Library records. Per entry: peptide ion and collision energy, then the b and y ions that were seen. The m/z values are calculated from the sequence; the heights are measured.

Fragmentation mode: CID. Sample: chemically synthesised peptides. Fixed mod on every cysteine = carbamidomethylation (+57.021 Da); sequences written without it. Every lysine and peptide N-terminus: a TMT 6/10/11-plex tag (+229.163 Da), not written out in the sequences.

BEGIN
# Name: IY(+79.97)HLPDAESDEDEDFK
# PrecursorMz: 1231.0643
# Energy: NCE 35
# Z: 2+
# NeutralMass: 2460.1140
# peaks
(343.2543,20) <b1>
(376.2757,100) <y1>
(523.3442,669) <y2>
(586.2839,110) <b2>
(607.2747,30) <y8 2+>
(624.7968,10) <b8 2+>
(638.3711,120) <y3>
(671.7960,40) <y9 2+>
(723.3428,330) <b3>
(764.8281,10) <y11 2+>
(767.4137,490) <y4>
(790.3476,30) <b11 2+>
(813.3544,40) <y12 2+>
(836.4269,609) <b4>
(847.8610,70) <b12 2+>
(869.8965,10) <y13 2+>
(882.4406,170) <y5>
(912.3823,30) <b13 2+>
(933.4797,60) <b5>
(938.4259,10) <y14 2+>
(969.8958,210) <b14 2+>
(1011.4832,539) <y6>
(1043.4301,40) <b15 2+>
(1048.5066,889) <b6>
(1059.9408,190) <y15 2+>
(1119.5437,90) <b7>
(1126.5101,90) <y7>
(1213.5422,999) <y8>
(1248.5863,120) <b8>
(1335.6184,40) <b9>
(1342.5848,40) <y9>
(1413.6219,619) <y10>
(1450.6453,300) <b10>
(1528.6488,50) <y11>
(1579.6879,50) <b11>
(1625.7017,569) <y12>
(1694.7148,240) <b12>
(1738.7856,50) <y13>
(1823.7574,70) <b13>
(1875.8446,40) <y14>
(1938.7844,270) <b14>
END

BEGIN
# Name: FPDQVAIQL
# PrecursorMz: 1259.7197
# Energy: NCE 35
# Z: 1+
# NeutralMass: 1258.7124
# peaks
(377.2386,60) <b1>
(589.3184,699) <b3>
(717.3769,300) <b4>
(816.4453,500) <b5>
(883.4883,180) <y8>
(887.4824,819) <b6>
(1000.5665,999) <b7>
(1128.6251,729) <b8>
END

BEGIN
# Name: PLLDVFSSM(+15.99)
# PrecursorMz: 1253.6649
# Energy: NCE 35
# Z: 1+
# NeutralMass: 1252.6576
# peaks
(440.3070,70) <b2>
(553.3911,180) <b3>
(668.4180,999) <b4>
(767.4865,669) <b5>
(914.5549,859) <b6>
(1001.5869,559) <b7>
(1088.6189,959) <b8>
END

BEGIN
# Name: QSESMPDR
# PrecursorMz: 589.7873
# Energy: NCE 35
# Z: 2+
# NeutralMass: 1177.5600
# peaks
(175.1190,200) <y1>
(358.2288,190) <b1>
(387.1987,100) <y3>
(445.2608,70) <b2>
(518.2391,60) <y4>
(574.3034,509) <b3>
(605.2712,450) <y5>
(661.3354,290) <b4>
(734.3138,70) <y6>
(792.3759,619) <b5>
(821.3458,340) <y7>
(889.4287,20) <b6>
(1004.4556,999) <b7>
END

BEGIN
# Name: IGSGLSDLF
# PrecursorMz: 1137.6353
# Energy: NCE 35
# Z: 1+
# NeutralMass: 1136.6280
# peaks
(343.2543,20) <b1>
(400.2757,20) <b2>
(487.3078,30) <b3>
(544.3292,60) <b4>
(657.4133,100) <b5>
(744.4453,70) <b6>
(795.3883,10) <y8>
(859.4723,999) <b7>
(972.5563,350) <b8>
END

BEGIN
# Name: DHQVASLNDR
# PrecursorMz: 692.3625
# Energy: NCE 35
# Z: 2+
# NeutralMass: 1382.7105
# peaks
(290.1459,23) <y2>
(338.1747,23) <y6 2+>
(345.1971,681) <b1>
(390.7137,68) <b5 2+>
(404.1888,91) <y3>
(434.2297,68) <b6 2+>
(482.2561,295) <b2>
(490.7718,114) <b7 2+>
(517.2729,136) <y4>
(520.2676,91) <y9 2+>
(547.7932,68) <b8 2+>
(604.3049,295) <y5>
(605.3067,272) <b9 2+>
(610.3146,999) <b3>
(675.3420,726) <y6>
(709.3831,272) <b4>
(774.4105,295) <y7>
(780.4202,318) <b5>
(867.4522,91) <b6>
(902.4690,227) <y8>
(980.5363,68) <b7>
(1039.5280,795) <y9>
(1094.5792,68) <b8>
(1209.6061,704) <b9>
END

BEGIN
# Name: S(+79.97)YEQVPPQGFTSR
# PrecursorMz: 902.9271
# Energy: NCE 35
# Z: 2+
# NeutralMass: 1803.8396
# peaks
(363.1987,20) <y3>
(397.1686,50) <b1>
(510.2671,10) <y4>
(560.2319,30) <b2>
(567.2885,70) <y5>
(689.2745,100) <b3>
(695.3471,10) <y6>
(704.8464,20) <y12 2+>
(792.3999,80) <y7>
(817.3331,250) <b4>
(889.4526,999) <y8>
(916.4015,480) <b5>
(988.5211,140) <y9>
(1013.4542,20) <b6>
(1116.5796,120) <y10>
(1238.5656,20) <b8>
(1245.6222,50) <y11>
(1408.6855,80) <y12>
(1630.7352,10) <b12>
END

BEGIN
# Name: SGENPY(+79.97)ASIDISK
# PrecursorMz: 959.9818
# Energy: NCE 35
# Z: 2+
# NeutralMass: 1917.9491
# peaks
(317.2022,50) <b1>
(374.2237,40) <b2>
(376.2757,190) <y1>
(463.3078,140) <y2>
(503.2663,270) <b3>
(576.3918,569) <y3>
(603.3044,30) <y8 2+>
(617.3092,989) <b4>
(651.8308,10) <y9 2+>
(691.4188,160) <y4>
(708.8523,10) <y10 2+>
(714.3620,30) <b5>
(773.3736,20) <y11 2+>
(801.8843,40) <y12 2+>
(804.5028,80) <y5>
(891.5349,130) <y6>
(962.5720,30) <y7>
(1028.4287,50) <b7>
(1115.4608,20) <b8>
(1205.6017,80) <y8>
(1228.5448,40) <b9>
(1302.6544,999) <y9>
(1343.5718,370) <b10>
(1416.6974,190) <y10>
(1456.6559,110) <b11>
(1543.6879,60) <b12>
(1545.7399,10) <y11>
(1602.7614,20) <y12>
END

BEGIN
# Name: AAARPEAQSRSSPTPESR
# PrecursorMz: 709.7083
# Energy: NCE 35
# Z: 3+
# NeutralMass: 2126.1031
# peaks
(244.6268,10) <y4 2+>
(262.1510,210) <y2>
(301.2073,10) <b1>
(413.2426,20) <b6 2+>
(443.2816,10) <b3>
(488.2463,20) <y4>
(552.2756,10) <y10 2+>
(589.2940,20) <y5>
(599.3827,40) <b4>
(616.3049,10) <y11 2+>
(634.3571,50) <b10 2+>
(651.8235,240) <y12 2+>
(677.8730,90) <b11 2+>
(686.3468,50) <y6>
(764.8712,70) <y14 2+>
(773.3788,20) <y7>
(820.4393,10) <b14 2+>
(825.4780,100) <b6>
(860.4108,50) <y8>
(933.4870,999) <b16 2+>
(977.0030,100) <b17 2+>
END

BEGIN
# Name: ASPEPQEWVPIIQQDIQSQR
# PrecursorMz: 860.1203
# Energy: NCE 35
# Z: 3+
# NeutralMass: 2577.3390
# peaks
(301.2073,40) <b1>
(303.1775,30) <y2>
(316.1797,20) <y5 2+>
(388.2393,20) <b2>
(390.2096,220) <y3>
(485.2921,280) <b3>
(501.7518,50) <y8 2+>
(518.2681,190) <y4>
(558.2938,70) <y9 2+>
(614.3347,400) <b4>
(614.8359,110) <y10 2+>
(631.3522,100) <y5>
(663.3622,999) <y11 2+>
(711.3875,40) <b5>
(712.8964,100) <y12 2+>
(746.3792,230) <y6>
(805.9361,70) <y13 2+>
(839.4460,549) <b6>
(870.4574,20) <y14 2+>
(874.4377,160) <y7>
(934.4867,20) <y15 2+>
(968.4886,519) <b7>
(983.0131,60) <y16 2+>
(1002.4963,210) <y8>
(1047.5343,20) <y17 2+>
(1096.0608,70) <y18 2+>
(1115.5803,130) <y9>
(1139.5768,30) <y19 2+>
(1154.5680,150) <b8>
(1228.6644,30) <y10>
(1253.6364,819) <b9>
(1325.7172,759) <y11>
(1424.7856,20) <y12>
(1463.7732,40) <b11>
(1576.8573,50) <b12>
END